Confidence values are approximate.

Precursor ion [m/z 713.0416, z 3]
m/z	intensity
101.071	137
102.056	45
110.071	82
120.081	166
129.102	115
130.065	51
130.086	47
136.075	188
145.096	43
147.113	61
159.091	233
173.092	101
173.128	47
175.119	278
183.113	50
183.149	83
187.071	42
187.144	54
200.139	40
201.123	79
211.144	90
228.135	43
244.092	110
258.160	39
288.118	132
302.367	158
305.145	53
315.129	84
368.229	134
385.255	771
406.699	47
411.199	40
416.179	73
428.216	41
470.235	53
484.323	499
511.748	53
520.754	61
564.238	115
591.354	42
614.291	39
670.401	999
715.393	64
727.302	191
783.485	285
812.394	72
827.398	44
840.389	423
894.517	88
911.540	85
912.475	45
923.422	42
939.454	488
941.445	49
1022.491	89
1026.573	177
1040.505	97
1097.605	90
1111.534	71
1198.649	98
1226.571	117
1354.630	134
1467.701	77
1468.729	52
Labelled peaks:
y5: 670.401
y3: 385.255
y4: 484.323
b7: 939.454
b6: 840.389
y6: 783.485
y1: 175.119
W immonium: 159.091
b5: 727.302
Y immonium: 136.075
y8: 1026.573
Q immonium: 101.071
y3-17: 368.229
b11: 1354.630
int. TAD: 288.118
b10: 1226.571
b4: 564.238
int. DQ: 244.092
int. TA: 173.092
y10: 1198.649
b8: 1040.505
y9: 1097.605
int. PL: 211.144
b8-18: 1022.491
y7-17: 894.517
y7: 911.540
int. ADQ: 315.129
int. PL-28: 183.149
int. VT: 201.123
b12: 1467.701
int. TADQ: 416.179
a6: 812.394
b9: 1111.534
b8^2: 520.754
b8-18^2: 511.748
b7^2: 470.235
int. VT-18: 183.113
int. VT-28: 173.128
E immonium: 102.056
b13^2: 827.398
int. TA-28: 145.096
int. AD: 187.071
int. ADQL: 428.216
Leading candidate: YREDYLVTADQLWVPLR (confident, 99%)
Chemical formula: C99H149N25O28 | Calculated monoisotopic mass: 2136.1004 Da | Matched intensity: 84% | Backbone bonds with an ion: 12 of 16 | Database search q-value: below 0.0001 | Precursor neutral mass: 2136.103 Da

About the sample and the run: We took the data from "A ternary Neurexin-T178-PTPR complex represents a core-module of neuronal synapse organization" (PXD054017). Species in the dataset: Mus musculus and Rattus norvegicus. The sample: material: brain membrane fraction; treatment: none (input membranes); method: Q Exactive HF-X, HCD top25. Digestion of the proteins employed trypsin. Ion dissociation was performed by HCD.